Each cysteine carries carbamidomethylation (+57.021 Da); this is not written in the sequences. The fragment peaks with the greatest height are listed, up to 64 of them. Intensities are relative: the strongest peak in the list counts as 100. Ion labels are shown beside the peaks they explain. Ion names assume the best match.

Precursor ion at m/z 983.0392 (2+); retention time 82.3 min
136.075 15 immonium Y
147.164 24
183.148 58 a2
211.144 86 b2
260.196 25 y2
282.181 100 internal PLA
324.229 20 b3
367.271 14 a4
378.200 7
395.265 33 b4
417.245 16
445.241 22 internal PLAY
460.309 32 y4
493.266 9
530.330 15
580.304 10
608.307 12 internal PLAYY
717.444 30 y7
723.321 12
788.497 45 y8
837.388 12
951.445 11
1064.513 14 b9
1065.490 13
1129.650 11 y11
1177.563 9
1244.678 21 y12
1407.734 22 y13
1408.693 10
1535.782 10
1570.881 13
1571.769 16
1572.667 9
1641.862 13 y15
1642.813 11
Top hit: IPLAYYDNNIAGTVSLLK 99%
Formula: C91H145N21O27 | Calculated monoisotopic mass: 1964.0619 Da | Precursor mass error: +1.0 ppm | Matched intensity: 74% | Cleavages seen: 11 of 17 | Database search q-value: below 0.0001 | Protein match: UDP-glucose 4-epimerase (galE-1, A0A0H2ZN75) | Taxon: Streptococcus pneumoniae | Precursor neutral mass: 1964.064 Da | Order not shown by the fragments: I1-P2, G12-V14, S15-L16, L17-K18

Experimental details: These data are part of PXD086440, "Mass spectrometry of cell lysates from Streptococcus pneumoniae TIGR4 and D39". Species listed for the study: Streptococcus pneumoniae TIGR4 and Streptococcus pneumoniae D39. Sample conditions: strain: D39; genotype: wild type; material: cell lysate; extract: size-exclusion fractions 4-5, >10 kDa, SDS-PAGE band. The protease here was trypsin. Spectra from Q Exactive HF.